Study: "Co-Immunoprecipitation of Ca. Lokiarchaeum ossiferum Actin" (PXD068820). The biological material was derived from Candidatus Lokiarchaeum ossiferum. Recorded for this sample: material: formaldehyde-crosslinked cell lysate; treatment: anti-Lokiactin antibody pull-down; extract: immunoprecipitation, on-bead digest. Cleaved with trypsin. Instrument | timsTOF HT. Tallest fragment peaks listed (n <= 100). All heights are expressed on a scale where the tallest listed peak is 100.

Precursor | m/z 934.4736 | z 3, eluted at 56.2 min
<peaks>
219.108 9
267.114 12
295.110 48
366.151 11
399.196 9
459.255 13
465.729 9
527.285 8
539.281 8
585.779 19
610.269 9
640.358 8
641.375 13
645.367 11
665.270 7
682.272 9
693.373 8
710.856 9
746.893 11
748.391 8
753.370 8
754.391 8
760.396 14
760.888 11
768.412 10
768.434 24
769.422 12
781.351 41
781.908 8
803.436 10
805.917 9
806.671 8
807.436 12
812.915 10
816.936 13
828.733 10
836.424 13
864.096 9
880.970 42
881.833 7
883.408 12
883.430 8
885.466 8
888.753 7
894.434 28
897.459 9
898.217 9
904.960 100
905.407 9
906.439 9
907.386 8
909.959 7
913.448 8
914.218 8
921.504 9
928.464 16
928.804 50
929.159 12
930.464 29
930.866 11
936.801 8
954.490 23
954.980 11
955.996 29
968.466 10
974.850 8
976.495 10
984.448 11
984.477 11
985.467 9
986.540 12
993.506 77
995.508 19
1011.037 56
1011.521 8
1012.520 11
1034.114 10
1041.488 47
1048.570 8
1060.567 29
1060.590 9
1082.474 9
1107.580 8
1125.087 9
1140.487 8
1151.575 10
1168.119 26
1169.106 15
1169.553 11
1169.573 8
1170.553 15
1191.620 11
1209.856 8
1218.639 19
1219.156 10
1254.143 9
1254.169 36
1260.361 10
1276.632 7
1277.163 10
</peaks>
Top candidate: YMATSQVLVPSKDVLQGTEEYLVCK
Match confidence: 99%
Alternative assignments: -
PTMs: none
Molecular formula: C124H201N29O40S2
Precursor mass error: -1.3 ppm
Precursor neutral mass: 2800.399 Da
Assignments:
y6: 754.39
y7: 883.43
y8: 984.48
y9: 1041.49
y10: 1169.55
y14 2+: 812.92
y16 2+: 904.96
y17 2+: 954.49
y18 2+: 1011.04
y19 2+: 1060.57
y21 2+: 1168.12
y22 2+: 1218.64
y23 2+: 1254.17
b2: 295.11
b3: 366.15
b7: 781.35
b8: 894.43
b9: 993.51
b13 2+: 710.86
b14 2+: 760.40
b15 2+: 816.94
b16 2+: 880.97
b21 2+: 1170.55
b23 2+: 1276.63
b6-NH3: 665.27
b9-NH3: 976.50
a2: 267.11
precursor-H2O 3+: 928.46
precursor-NH3 3+: 928.80
int(PSKDV): 527.29